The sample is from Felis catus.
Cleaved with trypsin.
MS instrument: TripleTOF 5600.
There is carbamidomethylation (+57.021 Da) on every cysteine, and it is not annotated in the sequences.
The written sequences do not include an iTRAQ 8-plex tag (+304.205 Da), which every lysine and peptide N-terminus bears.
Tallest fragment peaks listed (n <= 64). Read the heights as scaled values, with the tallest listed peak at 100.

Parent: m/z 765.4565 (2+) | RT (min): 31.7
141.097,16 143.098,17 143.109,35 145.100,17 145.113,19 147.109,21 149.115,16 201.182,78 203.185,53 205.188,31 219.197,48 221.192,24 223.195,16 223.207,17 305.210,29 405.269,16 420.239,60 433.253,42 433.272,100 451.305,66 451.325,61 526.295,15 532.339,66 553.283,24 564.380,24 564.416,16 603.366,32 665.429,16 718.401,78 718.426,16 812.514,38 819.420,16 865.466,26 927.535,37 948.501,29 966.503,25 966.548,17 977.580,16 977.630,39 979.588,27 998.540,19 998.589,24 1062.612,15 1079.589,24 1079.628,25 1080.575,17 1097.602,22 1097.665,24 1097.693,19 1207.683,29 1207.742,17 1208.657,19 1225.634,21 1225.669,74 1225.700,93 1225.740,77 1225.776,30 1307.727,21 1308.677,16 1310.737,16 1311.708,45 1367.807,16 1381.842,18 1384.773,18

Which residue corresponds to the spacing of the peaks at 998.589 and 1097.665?
Difference 99.076, in line with valine (V) (residue mass 99.068).

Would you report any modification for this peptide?
No, nothing to report.

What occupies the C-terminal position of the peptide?
Lysine, written K.

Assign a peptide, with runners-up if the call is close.
QVADFTLK
Match probability: 99%

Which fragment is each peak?
whole tag 305.21 | a1 405.27 | b1 433.27 | y1 451.33 | b2 532.34 | b3 603.37 | b4 718.40 | y4 812.51 | b5 865.47 | y5 927.54 | b6-H2O 948.50 | b6 966.50 | y6 998.59 | b7 1079.59 | y7-H2O 1079.63 | y7 1097.67

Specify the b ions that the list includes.
b1, b2, b3, b4, b5, b6 and b7.

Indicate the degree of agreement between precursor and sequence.
Calculation gives m/z 765.4610, hence an error of -5.9 ppm.

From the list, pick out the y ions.
y1, y4, y5, y6 and y7.